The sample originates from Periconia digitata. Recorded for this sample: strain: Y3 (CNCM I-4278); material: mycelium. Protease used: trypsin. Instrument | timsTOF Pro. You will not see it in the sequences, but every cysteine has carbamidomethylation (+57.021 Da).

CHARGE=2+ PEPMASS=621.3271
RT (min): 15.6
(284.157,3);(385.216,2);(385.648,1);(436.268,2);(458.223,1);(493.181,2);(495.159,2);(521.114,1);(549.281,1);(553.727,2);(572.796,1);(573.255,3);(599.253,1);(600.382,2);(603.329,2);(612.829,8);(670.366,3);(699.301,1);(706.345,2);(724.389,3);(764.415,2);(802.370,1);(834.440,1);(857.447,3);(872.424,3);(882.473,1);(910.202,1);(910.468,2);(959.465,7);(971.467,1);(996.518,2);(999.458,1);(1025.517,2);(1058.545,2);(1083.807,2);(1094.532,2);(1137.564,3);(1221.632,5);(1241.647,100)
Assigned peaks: 385.216 = b3+; 612.829 = precursor-NH3++; 724.389 = b6+; 857.447 = y7+; 910.468 = b7+; 996.518 = y8-NH3+
Sequence: VERPEIWNAK
Probability correct: 90%
Alternative assignments: none in contention
Mods: none; Calculated mass: 1240.6564 Da; Share of listed intensity explained: 11%; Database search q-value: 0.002; Protein match: Branched-chain amino acid aminotransferase II (PDIGIT_LOCUS14873, A0A9W4XS83); Residues: 350-359; Residues the ladder does not order: V1-R3, P4-I6, N8-K10